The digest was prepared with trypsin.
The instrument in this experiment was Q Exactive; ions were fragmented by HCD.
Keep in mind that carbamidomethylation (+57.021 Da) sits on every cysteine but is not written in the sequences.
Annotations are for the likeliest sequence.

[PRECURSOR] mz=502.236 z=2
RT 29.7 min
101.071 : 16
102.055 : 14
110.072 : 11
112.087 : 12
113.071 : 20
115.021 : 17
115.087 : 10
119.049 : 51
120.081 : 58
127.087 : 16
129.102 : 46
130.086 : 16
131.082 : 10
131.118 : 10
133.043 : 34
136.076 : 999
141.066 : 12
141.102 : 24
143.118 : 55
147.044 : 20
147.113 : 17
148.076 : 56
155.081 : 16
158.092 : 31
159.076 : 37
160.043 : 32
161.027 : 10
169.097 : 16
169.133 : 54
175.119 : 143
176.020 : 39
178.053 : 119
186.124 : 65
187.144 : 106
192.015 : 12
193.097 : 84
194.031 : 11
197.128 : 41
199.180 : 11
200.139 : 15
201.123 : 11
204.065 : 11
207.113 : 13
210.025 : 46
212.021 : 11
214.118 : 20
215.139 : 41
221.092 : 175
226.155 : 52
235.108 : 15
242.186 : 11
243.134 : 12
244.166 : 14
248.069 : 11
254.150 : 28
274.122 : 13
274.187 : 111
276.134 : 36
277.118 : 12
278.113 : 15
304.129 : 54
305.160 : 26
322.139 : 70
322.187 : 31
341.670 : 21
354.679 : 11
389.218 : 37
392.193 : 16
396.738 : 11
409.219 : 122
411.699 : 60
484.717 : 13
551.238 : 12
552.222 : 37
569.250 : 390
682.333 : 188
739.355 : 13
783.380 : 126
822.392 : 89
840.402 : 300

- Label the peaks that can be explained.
  175.119 y1 +R | 322.187 y2 +F | 409.219 y3 +S | 569.250 y4 +C | 682.333 y5 +L | 341.670 y5^2 | 783.380 y6 +T | 392.193 y6^2 | 840.402 y7 +G | 221.092 b2 +YG | 322.139 b3 +T | 158.092 y1-NH3 | 305.160 y2-NH3 | 551.238 y4-H2O | 552.222 y4-NH3 | 822.392 y7-H2O | 411.699 y7-H2O^2 | 304.129 b3-H2O | 193.097 a2 | 131.082 int. GT-CO | 141.066 int. GT-H2O | 159.076 int. GT | 187.144 int. TL-CO | 197.128 int. TL-H2O | 207.113 int. SF-CO | 215.139 int. TL | 235.108 int. SF | 248.069 int. CS | 274.122 int. LC | 112.087 Imm-R-NH3 | 120.081 Imm-F | 133.043 Imm-C(cam) | 136.076 Imm-Y

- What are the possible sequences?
  YGTLCSFR
Confidence in the match: very high

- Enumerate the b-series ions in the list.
  b2 and b3.

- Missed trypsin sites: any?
  No site was missed.

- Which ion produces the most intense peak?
  The annotation at m/z 136.076 is Imm-Y, which stands for the immonium ion of tyrosine.